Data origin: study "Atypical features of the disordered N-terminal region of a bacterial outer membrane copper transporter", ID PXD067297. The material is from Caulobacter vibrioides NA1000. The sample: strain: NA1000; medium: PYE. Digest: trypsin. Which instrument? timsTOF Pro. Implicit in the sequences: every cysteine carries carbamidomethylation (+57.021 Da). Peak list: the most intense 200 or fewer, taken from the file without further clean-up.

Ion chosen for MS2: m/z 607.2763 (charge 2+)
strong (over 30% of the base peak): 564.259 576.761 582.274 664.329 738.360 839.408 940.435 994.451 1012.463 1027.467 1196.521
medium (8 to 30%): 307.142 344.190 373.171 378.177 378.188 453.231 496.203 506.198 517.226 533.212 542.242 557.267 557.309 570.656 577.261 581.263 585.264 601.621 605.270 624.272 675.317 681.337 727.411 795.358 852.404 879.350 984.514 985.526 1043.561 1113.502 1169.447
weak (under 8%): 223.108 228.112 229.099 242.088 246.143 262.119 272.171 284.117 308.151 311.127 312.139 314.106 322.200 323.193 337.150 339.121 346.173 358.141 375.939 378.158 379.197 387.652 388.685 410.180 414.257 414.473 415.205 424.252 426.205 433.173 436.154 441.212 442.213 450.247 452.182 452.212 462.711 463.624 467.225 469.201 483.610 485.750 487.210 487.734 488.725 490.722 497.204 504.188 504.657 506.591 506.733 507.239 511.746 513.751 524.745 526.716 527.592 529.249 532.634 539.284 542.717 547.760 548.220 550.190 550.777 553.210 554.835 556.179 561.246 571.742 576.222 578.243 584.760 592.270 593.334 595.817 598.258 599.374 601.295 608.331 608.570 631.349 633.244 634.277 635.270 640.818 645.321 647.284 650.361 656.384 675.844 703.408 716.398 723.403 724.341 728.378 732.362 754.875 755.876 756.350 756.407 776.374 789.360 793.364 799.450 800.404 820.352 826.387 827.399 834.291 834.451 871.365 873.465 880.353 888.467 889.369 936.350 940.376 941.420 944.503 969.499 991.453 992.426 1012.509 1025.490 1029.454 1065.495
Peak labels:
940.435,y8
564.259,y4
1027.467,y9
378.177,y3
533.212,b5-H2O
307.142,y2
826.387,y6
598.258,parent-H2O++
Match: WSGGYVWACK
Estimated confidence: 0.90
Modifications: only the fixed ones; Elemental formula: C57H76N14O14S; Mass error: -0.5 ppm; Explained intensity: 11%; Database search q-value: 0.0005; Source protein: Isocitrate dehydrogenase [NADP] (CCNA_02607, A0A0H3C9I5); Species: Caulobacter vibrioides; Order taken from the database: Y5-V6, C9-K10